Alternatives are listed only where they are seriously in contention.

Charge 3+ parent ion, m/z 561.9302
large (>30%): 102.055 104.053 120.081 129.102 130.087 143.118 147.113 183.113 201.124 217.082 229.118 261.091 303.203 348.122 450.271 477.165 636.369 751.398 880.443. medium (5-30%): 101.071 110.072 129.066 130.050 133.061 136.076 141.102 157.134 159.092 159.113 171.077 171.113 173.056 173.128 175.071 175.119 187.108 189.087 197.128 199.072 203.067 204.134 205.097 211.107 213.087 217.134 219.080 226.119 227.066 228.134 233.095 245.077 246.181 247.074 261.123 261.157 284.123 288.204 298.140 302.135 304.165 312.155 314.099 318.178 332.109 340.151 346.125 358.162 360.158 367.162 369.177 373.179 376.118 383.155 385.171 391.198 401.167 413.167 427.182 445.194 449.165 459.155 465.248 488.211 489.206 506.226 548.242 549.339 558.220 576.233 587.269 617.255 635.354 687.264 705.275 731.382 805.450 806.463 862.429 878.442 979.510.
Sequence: TDMEVEVEDSVFGVK
Confidence in the match: 99%
Also possible: none found
PTMs: none | Molecular formula: C72H114N16O28S | Error: -1.3 ppm | Matched intensity: 70% | Protein match: Na(+)-translocating NADH-quinone reductase subunit F (nqrF, A0AA91DFC9) | Residues the ladder does not order: T1-D2
Matched peaks: 102.055 (imm(E)), 104.053 (imm(M)), 120.081 (imm(F)), 129.102 (y1-H2O), 130.087 (y1-NH3), 147.113 (y1), 159.113 (int SV-CO), 187.108 (int SV), 189.087 (a2), 199.072 (b2-H2O), 201.124 (int EV-CO), 205.097 (int FG), 211.107 (int EV-H2O), 217.082 (b2), 219.080 (int DM-CO), 227.066 (int ED-H2O), 229.118 (int EV), 233.095 (int ME-CO), 245.077 (int ED), 246.181 (y2), 247.074 (int DM), 261.091 (int ME), 284.123 (int DSV-H2O), 302.135 (int DSV), 303.203 (y3), 304.165 (int VFG), 314.099 (int EDS-H2O), 332.109 (int EDS), 340.151 (int EVE-H2O), 348.122 (b3), 358.162 (int EVE), 360.158 (int MEV), 376.118 (int DME), 391.198 (int SVFG), 450.271 (y4), 459.155 (b4-H2O), 477.165 (b4), 548.242 (a5), 549.339 (y5), 558.220 (b5-H2O), 576.233 (b5), 636.369 (y6), 687.264 (b6-H2O), 705.275 (b6), 751.398 (y7), 862.429 (y8-H2O), 880.443 (y8), 979.510 (y9)
Probable second peptide in the scan: DSLGLGLFGGGK, charge 2, m/z 560.80; its peaks: 203.067 (b2), 204.134 (y2), 261.157 (y3), 318.178 (y4), 465.248 (y5), 635.354 (y7)

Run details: Species of origin: Methylomonas sp. Cell lysate proteins (100 µg) in TEAB reduced with DTT, alkylated with IAA, trypsin-digested, desalted on Oasis HLB; nanoLC on PepMap C18 50 cm, 130 min gradient; Q Exactive Plus positive mode, data-dependent top 12. Digestion: trypsin. Instrument used: Q Exactive Plus. Fragmentation used: HCD.